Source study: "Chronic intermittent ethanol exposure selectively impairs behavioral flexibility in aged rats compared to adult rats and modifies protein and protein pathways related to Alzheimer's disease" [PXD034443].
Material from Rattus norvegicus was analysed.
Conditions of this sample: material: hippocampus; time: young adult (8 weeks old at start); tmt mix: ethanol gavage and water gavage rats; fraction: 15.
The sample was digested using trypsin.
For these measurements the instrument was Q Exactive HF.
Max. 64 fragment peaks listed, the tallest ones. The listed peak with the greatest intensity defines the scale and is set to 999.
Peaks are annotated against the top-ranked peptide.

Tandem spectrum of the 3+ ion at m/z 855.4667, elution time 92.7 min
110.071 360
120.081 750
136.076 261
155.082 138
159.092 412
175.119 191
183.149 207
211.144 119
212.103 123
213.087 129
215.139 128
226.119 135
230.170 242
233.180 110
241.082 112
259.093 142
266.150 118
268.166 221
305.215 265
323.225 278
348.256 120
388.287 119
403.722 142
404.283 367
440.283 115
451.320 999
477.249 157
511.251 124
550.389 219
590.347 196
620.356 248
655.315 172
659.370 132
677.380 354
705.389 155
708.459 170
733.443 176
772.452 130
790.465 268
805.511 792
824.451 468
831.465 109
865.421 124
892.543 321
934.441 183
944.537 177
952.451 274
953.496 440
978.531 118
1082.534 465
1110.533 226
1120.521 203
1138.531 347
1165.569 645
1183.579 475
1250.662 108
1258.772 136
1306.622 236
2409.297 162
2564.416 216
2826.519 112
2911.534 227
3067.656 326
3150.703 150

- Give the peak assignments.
  y1 +K(tmtpro) = 451.320; y2 +V = 550.389; y4 +GT = 708.459; y5 +P = 805.511; y6 +S = 892.543; y10 = 1258.772; b1 +(tmtpro)-V = 404.283; b3 +WD = 705.389; b4 +C(cam) = 865.421; b5 +S = 952.451; b6 +W = 1138.531; b8 +PA = 1306.622; b5-H2O = 934.441; b6-H2O = 1120.521; a6 = 1110.533; internal-PAP = 266.150; internal-PLG = 268.166; immonium W = 159.092; cleaved tag = 305.215

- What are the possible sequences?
  - (tmtpro)-VWDC(cam)SWPAPLGVSPGTVK(tmtpro), confident

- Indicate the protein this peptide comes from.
  Leukemia inhibitory factor receptor (Lifr, O70535), residues 61 to 78.

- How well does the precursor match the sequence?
  Error +1.1 ppm vs. calculated m/z 855.4657.